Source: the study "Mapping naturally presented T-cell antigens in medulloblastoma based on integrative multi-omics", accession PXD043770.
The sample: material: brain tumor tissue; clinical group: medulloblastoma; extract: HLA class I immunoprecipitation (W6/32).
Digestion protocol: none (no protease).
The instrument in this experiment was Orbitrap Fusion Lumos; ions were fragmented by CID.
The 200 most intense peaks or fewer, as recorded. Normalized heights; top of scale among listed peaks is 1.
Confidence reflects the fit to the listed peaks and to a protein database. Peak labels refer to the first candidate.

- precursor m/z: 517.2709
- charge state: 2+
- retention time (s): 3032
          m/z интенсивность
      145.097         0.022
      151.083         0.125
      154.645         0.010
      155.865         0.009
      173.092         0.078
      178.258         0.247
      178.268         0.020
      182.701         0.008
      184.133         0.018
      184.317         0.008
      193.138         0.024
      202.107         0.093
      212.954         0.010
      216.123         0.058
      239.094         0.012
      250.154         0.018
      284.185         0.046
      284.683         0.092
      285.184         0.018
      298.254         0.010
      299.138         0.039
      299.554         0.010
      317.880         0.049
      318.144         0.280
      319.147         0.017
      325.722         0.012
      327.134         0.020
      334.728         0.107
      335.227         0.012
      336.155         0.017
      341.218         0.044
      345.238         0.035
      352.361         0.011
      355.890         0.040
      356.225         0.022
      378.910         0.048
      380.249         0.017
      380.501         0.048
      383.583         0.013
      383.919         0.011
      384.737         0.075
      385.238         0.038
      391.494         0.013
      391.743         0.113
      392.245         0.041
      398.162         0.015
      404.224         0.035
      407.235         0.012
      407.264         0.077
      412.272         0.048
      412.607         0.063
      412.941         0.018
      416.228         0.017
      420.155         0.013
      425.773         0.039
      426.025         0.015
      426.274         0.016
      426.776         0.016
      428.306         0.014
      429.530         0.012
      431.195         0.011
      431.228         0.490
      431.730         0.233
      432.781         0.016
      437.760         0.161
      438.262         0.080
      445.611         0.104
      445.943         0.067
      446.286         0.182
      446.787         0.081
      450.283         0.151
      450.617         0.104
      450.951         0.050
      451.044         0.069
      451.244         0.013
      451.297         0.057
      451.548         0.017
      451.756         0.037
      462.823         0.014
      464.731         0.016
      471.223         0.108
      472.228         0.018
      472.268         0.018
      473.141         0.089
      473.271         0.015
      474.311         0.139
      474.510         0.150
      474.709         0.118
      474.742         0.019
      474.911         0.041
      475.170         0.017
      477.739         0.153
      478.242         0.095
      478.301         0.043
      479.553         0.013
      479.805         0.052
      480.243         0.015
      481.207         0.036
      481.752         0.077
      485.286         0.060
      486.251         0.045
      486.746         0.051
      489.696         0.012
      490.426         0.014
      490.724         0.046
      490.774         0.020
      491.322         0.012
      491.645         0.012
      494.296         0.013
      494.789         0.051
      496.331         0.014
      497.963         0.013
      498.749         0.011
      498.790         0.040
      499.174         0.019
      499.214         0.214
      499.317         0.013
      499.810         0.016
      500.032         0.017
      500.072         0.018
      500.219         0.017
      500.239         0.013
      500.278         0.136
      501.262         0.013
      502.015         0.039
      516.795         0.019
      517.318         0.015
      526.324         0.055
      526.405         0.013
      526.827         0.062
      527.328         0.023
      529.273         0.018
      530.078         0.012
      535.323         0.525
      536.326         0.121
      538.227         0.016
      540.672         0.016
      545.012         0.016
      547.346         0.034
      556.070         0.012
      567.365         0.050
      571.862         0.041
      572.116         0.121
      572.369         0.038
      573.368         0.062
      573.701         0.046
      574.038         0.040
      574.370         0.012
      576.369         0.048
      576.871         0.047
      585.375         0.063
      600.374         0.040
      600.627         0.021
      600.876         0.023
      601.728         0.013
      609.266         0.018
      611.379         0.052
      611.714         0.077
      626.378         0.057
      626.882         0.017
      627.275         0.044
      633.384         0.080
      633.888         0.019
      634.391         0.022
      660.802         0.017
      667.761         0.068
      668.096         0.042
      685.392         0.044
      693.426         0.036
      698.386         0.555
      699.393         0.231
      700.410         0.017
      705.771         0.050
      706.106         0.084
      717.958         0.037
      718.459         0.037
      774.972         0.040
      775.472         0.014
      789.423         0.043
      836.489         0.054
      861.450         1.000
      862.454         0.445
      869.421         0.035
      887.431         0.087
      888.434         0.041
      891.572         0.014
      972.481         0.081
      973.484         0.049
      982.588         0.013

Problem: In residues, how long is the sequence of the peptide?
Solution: It contains 9 residues.

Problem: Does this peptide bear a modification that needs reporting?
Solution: No modifications to list.

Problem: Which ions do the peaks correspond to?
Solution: {"407.264": "y3 +FIK", "478.301": "y4 +A", "535.323": "y5 +G", "698.386": "y6 +Y", "861.450": "y7 +Y", "431.228": "y7^2", "481.752": "y8^2 +T", "173.092": "b2 +AT", "336.155": "b3 +Y", "499.214": "b4 +Y", "627.275": "b6 +GA", "887.431": "b8 +FI", "318.144": "b3-18", "481.207": "b4-18", "538.227": "b5-18", "609.266": "b6-18", "869.421": "b8-18", "145.097": "a2", "471.223": "a4", "319.147": "b3-18 13C", "431.730": "y7^2 13C", "472.228": "a4 13C", "536.326": "y5 13C", "699.393": "y6 13C", "862.454": "y7 13C", "888.434": "b8 13C"}

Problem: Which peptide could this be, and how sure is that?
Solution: ATYYGAFIK
Confidence: 0.99

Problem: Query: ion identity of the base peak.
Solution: The m/z 861.450 peak is y7, meaning the last 7 residues (YYGAFIK), charge 1+.

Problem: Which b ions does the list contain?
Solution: b2, b3, b4, b6 and b8.

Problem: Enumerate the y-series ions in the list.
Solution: y3, y4, y5, y6, y7 and y8.